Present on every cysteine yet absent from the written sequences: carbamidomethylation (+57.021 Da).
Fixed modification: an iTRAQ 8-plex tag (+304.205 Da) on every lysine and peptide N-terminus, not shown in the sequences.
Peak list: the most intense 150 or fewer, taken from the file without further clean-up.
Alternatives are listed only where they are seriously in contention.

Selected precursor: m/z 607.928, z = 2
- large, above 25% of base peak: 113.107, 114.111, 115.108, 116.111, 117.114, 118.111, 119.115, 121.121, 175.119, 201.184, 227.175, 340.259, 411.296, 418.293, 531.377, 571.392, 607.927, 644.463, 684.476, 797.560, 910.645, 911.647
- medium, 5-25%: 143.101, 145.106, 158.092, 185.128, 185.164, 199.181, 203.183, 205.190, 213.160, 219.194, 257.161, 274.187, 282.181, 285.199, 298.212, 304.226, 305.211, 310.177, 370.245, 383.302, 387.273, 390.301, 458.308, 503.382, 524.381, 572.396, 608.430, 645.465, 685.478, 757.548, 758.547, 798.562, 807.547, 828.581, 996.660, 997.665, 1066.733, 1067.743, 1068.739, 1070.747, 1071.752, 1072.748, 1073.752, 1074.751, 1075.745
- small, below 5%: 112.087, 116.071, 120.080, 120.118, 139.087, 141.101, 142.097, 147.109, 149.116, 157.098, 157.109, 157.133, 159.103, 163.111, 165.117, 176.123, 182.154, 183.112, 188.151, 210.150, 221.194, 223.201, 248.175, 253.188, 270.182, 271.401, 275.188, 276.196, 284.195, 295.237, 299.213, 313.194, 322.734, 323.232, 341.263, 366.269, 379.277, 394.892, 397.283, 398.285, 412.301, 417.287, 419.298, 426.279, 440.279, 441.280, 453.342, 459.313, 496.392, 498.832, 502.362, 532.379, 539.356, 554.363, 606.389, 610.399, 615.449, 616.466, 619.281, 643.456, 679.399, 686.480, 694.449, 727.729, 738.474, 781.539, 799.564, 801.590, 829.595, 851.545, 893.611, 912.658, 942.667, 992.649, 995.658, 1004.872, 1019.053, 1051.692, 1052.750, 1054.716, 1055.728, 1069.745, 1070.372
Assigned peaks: 175.119 -> y1 +R, 274.187 -> y2 +V, 387.273 -> y3 +L, 458.308 -> y4 +A, 571.392 -> y5 +L, 684.476 -> y6 +L, 797.560 -> y7 +L, 418.293 -> b1 +L, 531.377 -> b2 +L, 644.463 -> b3 +L, 757.548 -> b4 +L, 828.581 -> b5 +A, 157.109 -> y1-H2O, 158.092 -> y1-NH3, 257.161 -> y2-NH3, 370.245 -> y3-NH3, 441.280 -> y4-NH3, 554.363 -> y5-NH3, 390.301 -> a1, 503.382 -> a2, 616.466 -> a3, 607.927 -> p²⁺, 157.133 -> internal-LA-CO, 185.128 -> internal-LA, 185.164 -> internal-LV-CO, 199.181 -> internal-LL-CO, 213.160 -> internal-LV, 227.175 -> internal-LL, 284.195 -> internal-ALV, 298.212 -> internal-LLA, 340.259 -> internal-LLL, 397.283 -> internal-LALV, 411.296 -> internal-LLLA, 112.087 -> immonium R-NH3, 305.211 -> cleaved tag, 113.107 -> reporter ion, 114.111 -> reporter ion, 115.108 -> reporter ion, 116.111 -> reporter ion, 117.114 -> reporter ion, 118.111 -> reporter ion, 119.115 -> reporter ion, 120.118 -> reporter ion, 121.121 -> reporter ion, 176.123 -> y1 iso1, 275.188 -> y2 iso1, 299.213 -> internal-LLA iso1, 341.263 -> internal-LLL iso1, 412.301 -> internal-LLLA iso1, 419.298 -> b1 iso1, 459.313 -> y4 iso1, 532.379 -> b2 iso1, 572.396 -> y5 iso1, 608.430 -> p²⁺ iso1, 645.465 -> b3 iso1, 685.478 -> y6 iso1, 686.480 -> y6 iso2, 758.547 -> b4 iso1, 798.562 -> y7 iso1, 799.564 -> y7 iso2
First choice: LLLLALVR (0.99)
PTMs: only the fixed ones; Calculated mass: 1213.8429 Da; Matched intensity: 68%; Backbone bonds with an ion: 7 of 7; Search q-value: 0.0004; Protein match: Regulatory proteasome non-atpase subunit 9 (RPN9, B7FXG8); Position in protein: 304-311; Residues the ladder does not order: none

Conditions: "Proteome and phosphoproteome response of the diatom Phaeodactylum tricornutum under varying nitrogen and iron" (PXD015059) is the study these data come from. Sample species: Phaeodactylum tricornutum. Conditions of this sample: material: cells. The digest was prepared with trypsin. The instrument used was LTQ Orbitrap Velos.